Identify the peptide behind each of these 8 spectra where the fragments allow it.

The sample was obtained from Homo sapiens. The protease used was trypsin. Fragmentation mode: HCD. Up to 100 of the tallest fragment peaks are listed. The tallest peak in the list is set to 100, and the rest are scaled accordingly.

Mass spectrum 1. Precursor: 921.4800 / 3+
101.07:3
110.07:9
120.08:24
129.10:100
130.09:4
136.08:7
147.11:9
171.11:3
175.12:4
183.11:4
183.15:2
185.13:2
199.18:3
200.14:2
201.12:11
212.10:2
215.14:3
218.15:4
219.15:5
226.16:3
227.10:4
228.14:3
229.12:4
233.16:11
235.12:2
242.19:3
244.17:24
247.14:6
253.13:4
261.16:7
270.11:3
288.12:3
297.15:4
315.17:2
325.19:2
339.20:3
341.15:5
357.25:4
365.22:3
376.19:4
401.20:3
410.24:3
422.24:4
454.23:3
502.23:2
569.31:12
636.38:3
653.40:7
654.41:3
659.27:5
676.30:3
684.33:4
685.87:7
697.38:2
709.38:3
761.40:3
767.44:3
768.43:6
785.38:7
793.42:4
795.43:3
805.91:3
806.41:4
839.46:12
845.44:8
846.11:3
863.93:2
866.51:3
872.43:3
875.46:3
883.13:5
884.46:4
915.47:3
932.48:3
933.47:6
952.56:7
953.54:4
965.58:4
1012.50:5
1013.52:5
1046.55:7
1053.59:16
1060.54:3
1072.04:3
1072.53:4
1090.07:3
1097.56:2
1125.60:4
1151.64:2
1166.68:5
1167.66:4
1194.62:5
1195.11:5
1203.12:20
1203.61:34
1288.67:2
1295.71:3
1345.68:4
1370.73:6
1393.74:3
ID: DLKPENLLIDHQGYIQVTDFGFAK picked at isotope +1 [0.90]
Observed mass: 2761.418 Da (M+1 peak)
Labelled peaks: 129.10 y1-H2O, 1203.61 y21^2 M+1, 120.08 Imm-F, 1203.12 y21^2, 569.31 y5, 201.12 a2, 147.11 y1, 110.07 Imm-H, 785.38 y7, 136.08 Imm-Y, 1012.50 y9, 341.15 int PEN, 130.09 y1-NH3, 229.12 b2, 884.46 y8, 218.15 y2, 1345.68 y12, 1125.60 y10, 793.42 b7-NH3, 422.24 y4, 684.33 y6, 183.11 y3^2, 806.41 y14^2 M+1, 339.20 b3-H2O, 101.07 Imm-Q, 875.46 b15^2, 915.47 prec-NH3^3, 365.22 y3, 1090.07 y19^2, 805.91 y14^2, 454.23 int PENL, 200.14 y2-H2O, 1151.64 b10, 1288.67 b11

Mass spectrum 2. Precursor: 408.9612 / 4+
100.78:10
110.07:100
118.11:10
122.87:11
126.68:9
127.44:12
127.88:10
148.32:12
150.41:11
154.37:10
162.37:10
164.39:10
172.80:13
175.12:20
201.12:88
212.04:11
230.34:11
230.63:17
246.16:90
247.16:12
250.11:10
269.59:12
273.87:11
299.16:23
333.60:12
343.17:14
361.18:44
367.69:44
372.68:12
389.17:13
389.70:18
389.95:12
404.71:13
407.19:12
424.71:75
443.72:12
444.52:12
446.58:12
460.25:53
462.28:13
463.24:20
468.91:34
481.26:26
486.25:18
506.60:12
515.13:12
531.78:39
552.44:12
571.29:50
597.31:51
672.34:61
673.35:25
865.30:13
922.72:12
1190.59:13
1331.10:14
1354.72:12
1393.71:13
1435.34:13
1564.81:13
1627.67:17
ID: DIRGETLNHHVN[Deamidated]AR [0.99]
Observed mass: 1631.816 Da
Labelled peaks: 110.07 Imm-H, 246.16 y2, 201.12 a2, 424.71 y7^2, 672.34 b6, 460.25 y4, 597.31 y5, 571.29 b5, 361.18 y3, 367.69 y6^2, 531.78 y9^2, 468.91 y12^3, 481.26 y8^2, 299.16 y5^2, 175.12 y1, 230.63 y4^2, 343.17 y3-H2O, 404.71 prec-NH3^4, 389.17 int NHH, 506.60 y13^3

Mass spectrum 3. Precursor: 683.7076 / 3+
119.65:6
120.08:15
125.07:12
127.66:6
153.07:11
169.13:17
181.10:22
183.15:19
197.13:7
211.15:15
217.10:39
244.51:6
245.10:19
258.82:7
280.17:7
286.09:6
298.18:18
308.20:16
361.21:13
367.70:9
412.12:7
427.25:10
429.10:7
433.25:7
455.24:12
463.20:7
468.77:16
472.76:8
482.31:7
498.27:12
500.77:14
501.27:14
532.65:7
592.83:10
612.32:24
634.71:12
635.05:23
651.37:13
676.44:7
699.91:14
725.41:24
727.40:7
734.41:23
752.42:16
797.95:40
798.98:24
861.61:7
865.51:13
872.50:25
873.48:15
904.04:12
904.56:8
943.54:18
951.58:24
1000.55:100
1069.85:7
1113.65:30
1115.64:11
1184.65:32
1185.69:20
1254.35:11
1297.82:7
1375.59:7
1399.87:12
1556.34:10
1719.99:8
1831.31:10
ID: M[Oxidation]PPLPVTLALGAFLNHWR [0.60]
Observed mass: 2048.101 Da
Labelled peaks: 797.95 y14^2, 217.10 a2, 1184.65 y10, 612.32 y4, 181.10 b2-CH4SO, 245.10 b2, 120.08 Imm-F, 699.91 y12^2, 501.27 y8^2 M+1, 500.77 y8^2, 361.21 y2, 651.37 b6, 455.24 b4, 498.27 y3, 592.83 y10^2

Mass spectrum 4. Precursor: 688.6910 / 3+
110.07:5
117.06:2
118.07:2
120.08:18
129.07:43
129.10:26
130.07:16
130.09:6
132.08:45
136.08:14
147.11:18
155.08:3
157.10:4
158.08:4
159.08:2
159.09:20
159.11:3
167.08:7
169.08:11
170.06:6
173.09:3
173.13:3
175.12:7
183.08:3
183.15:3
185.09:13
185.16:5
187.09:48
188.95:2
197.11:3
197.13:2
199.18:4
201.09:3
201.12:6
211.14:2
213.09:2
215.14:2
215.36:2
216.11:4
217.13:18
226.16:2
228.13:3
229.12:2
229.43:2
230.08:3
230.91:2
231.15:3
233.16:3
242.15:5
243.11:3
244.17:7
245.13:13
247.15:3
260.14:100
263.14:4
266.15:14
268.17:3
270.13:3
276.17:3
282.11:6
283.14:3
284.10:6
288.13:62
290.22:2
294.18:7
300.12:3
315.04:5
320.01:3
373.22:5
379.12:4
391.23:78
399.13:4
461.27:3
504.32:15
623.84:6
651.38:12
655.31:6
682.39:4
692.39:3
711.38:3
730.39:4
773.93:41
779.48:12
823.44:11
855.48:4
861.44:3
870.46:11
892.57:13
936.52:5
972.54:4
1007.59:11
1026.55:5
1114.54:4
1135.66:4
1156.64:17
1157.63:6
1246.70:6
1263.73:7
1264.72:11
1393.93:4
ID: TWNDPSVQQDIKFLPFK picked at isotope +1 [0.85]
Observed mass: 2063.051 Da (M+1 peak)
Labelled peaks: 260.14 a2, 391.23 y3, 288.13 b2, 773.93 y13^2, 129.10 y1-H2O, 159.09 Imm-W, 147.11 y1, 120.08 Imm-F, 217.13 int PF-CO, 504.32 y4, 892.57 y7, 185.09 int PS, 245.13 int PF, 651.38 y5, 779.48 y6, 1007.59 y8, 1264.72 y10 M+1, 1263.73 y10, 294.18 y2, 167.08 int PS-H2O, 130.09 y1-NH3, 623.84 y10-NH3^2, 1246.70 y10-NH3, 655.31 int PSVQQD, 282.11 int DPS-H2O, 201.12 int DI-CO, 373.22 y3-H2O, 1135.66 y9, 157.10 int PS-CO, 183.15 int LP-CO, 230.08 int ND, 300.12 int DPS, 270.13 b2-H2O, 228.13 int VQ, 276.17 y2-H2O, 211.14 int LP, 213.09 int DP, 229.12 int DI

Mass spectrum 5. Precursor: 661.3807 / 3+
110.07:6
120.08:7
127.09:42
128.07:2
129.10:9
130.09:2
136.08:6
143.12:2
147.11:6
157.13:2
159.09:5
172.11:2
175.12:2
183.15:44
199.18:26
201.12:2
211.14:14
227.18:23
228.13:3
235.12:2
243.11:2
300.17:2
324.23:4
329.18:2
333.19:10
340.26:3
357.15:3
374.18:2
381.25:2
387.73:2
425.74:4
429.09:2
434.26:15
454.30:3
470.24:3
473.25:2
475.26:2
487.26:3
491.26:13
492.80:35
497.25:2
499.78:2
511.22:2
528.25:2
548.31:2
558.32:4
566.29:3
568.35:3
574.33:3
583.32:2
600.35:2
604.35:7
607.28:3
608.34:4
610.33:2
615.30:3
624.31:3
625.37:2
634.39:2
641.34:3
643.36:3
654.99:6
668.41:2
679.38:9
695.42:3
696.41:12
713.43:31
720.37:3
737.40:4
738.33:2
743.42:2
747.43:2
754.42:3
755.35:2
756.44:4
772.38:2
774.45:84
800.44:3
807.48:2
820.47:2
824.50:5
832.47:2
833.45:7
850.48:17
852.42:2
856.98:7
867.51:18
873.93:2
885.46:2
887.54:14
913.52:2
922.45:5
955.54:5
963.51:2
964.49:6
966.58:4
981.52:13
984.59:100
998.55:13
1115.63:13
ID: LLLNNGAK[Carbamyl]MPILGLGTWK [0.99]
Observed mass: 1981.120 Da
Labelled peaks: 984.59 y9, 774.45 y7, 183.15 int PI-CO, 492.80 y9^2, 199.18 a2, 227.18 b2, 867.51 b8, 850.48 b8-NH3, 434.26 b8^2, 211.14 int PI, 887.54 y8, 998.55 b9, 491.26 y4, 981.52 b9-NH3, 1115.63 y10, 696.41 b7, 333.19 y2, 129.10 y1-H2O, 604.35 y5, 147.11 y1, 159.09 Imm-W, 324.23 int PIL, 558.32 y10^2, 608.34 b6-NH3, 425.74 b8-NH3^2, 966.58 y9-H2O, 756.44 y7-H2O, 340.26 b3, 568.35 b5, 228.13 int LN, 357.15 int NNGA, 643.36 y6-H2O, 454.30 b4, 300.17 int GAK[Carbamyl], 499.78 b9^2, 387.73 y7^2, 548.31 b10^2, 381.25 int PILG, 625.37 b6, 243.11 int NGA, 473.25 y4-H2O, 130.09 y1-NH3, 329.18 int GLGT, 668.41 a7

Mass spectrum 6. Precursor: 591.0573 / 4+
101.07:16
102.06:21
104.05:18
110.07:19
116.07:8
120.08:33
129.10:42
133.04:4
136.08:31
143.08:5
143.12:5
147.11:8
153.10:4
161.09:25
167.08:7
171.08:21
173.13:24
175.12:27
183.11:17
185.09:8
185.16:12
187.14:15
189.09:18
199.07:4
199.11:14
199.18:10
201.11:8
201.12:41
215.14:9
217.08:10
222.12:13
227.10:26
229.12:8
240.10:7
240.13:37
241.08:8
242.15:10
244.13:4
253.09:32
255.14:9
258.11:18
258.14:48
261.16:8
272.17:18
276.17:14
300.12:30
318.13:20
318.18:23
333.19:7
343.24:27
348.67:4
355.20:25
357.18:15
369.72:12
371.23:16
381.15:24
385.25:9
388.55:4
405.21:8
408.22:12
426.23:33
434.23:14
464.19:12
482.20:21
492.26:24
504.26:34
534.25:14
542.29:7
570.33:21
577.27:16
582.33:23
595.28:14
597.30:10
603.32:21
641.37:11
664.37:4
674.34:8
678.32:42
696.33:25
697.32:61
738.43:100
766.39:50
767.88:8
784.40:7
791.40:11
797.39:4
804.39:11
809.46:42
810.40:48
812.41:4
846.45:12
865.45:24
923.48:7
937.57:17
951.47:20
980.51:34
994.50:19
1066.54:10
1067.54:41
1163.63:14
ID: DHQTITIQEMPEKAPAGQLPR picked at isotope +1 [0.90]
Observed mass: 2360.200 Da (M+1 peak)
Labelled peaks: 738.43 y7, 678.32 b6-H2O, 809.46 y8, 240.13 int APA, 426.23 int PEKA, 253.09 b2, 175.12 y1, 696.33 b6, 355.20 int PEK, 381.15 b3, 582.33 y11^2, 102.06 Imm-E, 570.33 y5, 482.20 b4, 110.07 Imm-H, 272.17 y2, 104.05 Imm-M, 937.57 y9, 101.07 Imm-Q, 577.27 b5-H2O, 595.28 b5, 369.72 y7^2, 464.19 b4-H2O, 791.40 b7-H2O, 641.37 y6, 255.14 y2-NH3, 385.25 y3, 767.88 y14-NH3^2, 405.21 b7^2, 348.67 b6^2, 388.55 y11^3

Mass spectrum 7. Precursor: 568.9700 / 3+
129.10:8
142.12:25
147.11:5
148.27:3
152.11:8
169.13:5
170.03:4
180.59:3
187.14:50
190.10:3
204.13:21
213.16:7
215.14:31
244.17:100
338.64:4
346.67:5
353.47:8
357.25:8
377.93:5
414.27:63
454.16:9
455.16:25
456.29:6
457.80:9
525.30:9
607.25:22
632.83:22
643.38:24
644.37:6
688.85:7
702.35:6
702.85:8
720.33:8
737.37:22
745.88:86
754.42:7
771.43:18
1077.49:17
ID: LTPQ[Deamidated]HDQIQTQPLGK [0.85]; alternatively LTPQHDQ[Deamidated]IQTQPLGK [0.15]
Observed mass: 1703.888 Da
Labelled peaks (top candidate): 745.88 y13^2, 414.27 y4, 187.14 a2, 215.14 b2, 643.38 y6, 632.83 y11^2, 737.37 y13-NH3^2, 607.25 int PQ[Deamidated]HDQ, 204.13 y2, 771.43 y7, 129.10 y1-H2O, 720.33 int PQ[Deamidated]HDQI, 688.85 y12-NH3^2, 754.42 y7-NH3, 147.11 y1

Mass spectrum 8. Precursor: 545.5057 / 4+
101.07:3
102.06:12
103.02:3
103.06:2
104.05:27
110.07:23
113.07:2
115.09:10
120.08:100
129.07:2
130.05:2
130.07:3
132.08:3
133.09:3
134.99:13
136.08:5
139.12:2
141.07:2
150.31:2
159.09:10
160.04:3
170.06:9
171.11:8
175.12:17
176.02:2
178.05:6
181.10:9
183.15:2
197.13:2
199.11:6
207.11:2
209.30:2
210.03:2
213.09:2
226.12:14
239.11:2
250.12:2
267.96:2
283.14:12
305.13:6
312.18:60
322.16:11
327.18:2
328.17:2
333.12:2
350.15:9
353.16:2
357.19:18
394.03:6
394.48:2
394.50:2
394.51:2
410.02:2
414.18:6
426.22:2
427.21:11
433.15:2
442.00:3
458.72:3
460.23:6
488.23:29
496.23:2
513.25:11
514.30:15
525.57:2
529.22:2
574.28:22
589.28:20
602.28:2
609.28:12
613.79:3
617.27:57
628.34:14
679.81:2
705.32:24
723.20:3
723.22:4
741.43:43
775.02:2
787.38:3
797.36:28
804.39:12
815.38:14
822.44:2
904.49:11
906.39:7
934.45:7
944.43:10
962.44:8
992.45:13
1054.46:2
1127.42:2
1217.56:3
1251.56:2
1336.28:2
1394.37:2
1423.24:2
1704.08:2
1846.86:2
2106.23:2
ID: RAEMEPTFPQGMVMFN[Deamidated]HR [0.99]
Observed mass: 2177.994 Da
Labelled peaks: 120.08 Imm-F, 312.18 y2, 617.27 b5, 488.23 b4, 797.36 b7-H2O, 104.05 Imm-M, 705.32 y5, 110.07 Imm-H, 574.28 y4, 589.28 a5, 357.19 b3, 175.12 y1, 226.12 int PQ, 815.38 b7, 992.45 y8, 283.14 int PQG, 102.06 Imm-E, 804.39 y6, 609.28 y10^2, 427.21 y3, 513.25 int PQGMV, 944.43 b8-H2O, 181.10 int PT-H2O, 171.11 int PT-CO, 962.44 b8, 934.45 a8, 199.11 int PT, 414.18 int PQGM, 460.23 a4, 1217.56 y10, 787.38 a7, 613.79 b11-H2O^2, 101.07 Imm-Q, 353.16 y5^2